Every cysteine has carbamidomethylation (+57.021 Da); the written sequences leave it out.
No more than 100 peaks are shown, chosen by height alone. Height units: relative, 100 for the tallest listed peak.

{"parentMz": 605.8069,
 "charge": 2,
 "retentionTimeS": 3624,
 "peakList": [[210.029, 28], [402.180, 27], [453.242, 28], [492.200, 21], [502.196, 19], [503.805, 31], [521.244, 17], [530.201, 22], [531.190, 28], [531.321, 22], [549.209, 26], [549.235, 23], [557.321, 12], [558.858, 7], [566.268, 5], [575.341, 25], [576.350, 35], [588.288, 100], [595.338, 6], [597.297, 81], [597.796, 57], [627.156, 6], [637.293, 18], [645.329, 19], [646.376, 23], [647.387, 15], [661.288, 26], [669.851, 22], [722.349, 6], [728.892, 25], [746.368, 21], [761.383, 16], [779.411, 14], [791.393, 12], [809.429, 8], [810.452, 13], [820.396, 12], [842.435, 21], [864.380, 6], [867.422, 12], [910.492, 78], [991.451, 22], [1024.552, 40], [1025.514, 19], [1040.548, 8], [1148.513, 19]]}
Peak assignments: b3 402.180 | y5-H2O 557.321 | y5 575.341 | precursor-NH3^2 597.297 | precursor-NH3^2+i 597.796 | y6 646.376 | y7 809.429 | b7 864.380 | y8 910.492
First choice: WNTYALDLSK - very strong
Mods: none | Error: -3.1 ppm | Matched intensity: 29% | Bonds covered: 5 of 9 | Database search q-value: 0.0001 | Precursor neutral mass: 1209.599 Da | Residues the ladder does not order: W1-N2, L6-D7, L8-K10

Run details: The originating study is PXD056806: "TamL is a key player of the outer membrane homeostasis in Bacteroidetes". Organism: Flavobacterium johnsoniae. Sample conditions: medium: CYE medium. Protease: trypsin. Source instrument: timsTOF Pro.